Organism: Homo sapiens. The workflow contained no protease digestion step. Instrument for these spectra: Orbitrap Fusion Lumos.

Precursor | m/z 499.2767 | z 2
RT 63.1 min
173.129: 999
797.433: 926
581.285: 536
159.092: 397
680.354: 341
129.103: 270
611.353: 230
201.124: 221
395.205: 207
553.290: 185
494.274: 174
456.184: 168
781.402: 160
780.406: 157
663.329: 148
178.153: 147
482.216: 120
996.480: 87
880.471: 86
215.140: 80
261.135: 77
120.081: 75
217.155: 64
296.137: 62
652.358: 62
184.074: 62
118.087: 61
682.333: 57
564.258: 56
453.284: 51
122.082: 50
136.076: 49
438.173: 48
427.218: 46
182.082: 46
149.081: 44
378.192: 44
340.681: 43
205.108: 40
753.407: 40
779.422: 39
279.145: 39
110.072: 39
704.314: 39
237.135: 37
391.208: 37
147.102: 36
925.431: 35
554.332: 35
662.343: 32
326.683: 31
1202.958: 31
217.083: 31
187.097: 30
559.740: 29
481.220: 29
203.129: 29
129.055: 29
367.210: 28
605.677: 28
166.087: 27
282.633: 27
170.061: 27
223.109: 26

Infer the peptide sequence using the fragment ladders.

Charge 2+ and m/z 499.2767 put the neutral mass of the precursor at 996.539 Da.

y series, read from the C-terminus, beginning at water plus a proton (19.018):
y1 118.087: +99.069 = V
y2 217.155: +99.068 = V
y4 453.284: +236.129 = tentatively H + V, order unknown
y5 554.332: +101.048 = T
y6 611.353: +57.021 = G
y7 797.433: +186.080 = W
Beyond the last y ion, up to the whole peptide (MH+): 200.11 = tentatively L/I + S, or T + V, order unknown

b series, N-terminal residue first, counted from a proton (1.007):
b2 201.124: +200.117 = tentatively L/I + S, or T + V, order unknown
b? 682.333: +481.209 = an unassigned stretch
b? 781.402: +99.069 = V
b? 880.471: +99.069 = V
Gap from the last b ion to MH+ - H2O: 99.06 = V

Given the precursor mass, the b ion at 682.333 and the y ion at 453.284 break bonds that are 137.06 apart: H

Result: (200.117 Da)WGTHVVV, incomplete where a mass is shown.

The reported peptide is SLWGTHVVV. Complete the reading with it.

Gap 200.117 -> SL (200.116)
Calculated mass 996.539 Da; observed 996.539 Da.

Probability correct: 0.99
Fragment annotation: [(110.072, "imm. H"), (118.087, "y1"), (159.092, "imm. W"), (173.129, "a2"), (201.124, "b2"), (217.155, "y2"), (237.135, "internal HV"), (296.137, "internal GTH"), (391.208, "b7²⁺"), (395.205, "internal GTHV"), (453.284, "y4"), (482.216, "internal WGTH"), (554.332, "y5"), (611.353, "y6"), (682.333, "b6"), (753.407, "a7"), (779.422, "y7-H2O"), (781.402, "b7"), (797.433, "y7"), (880.471, "b8")]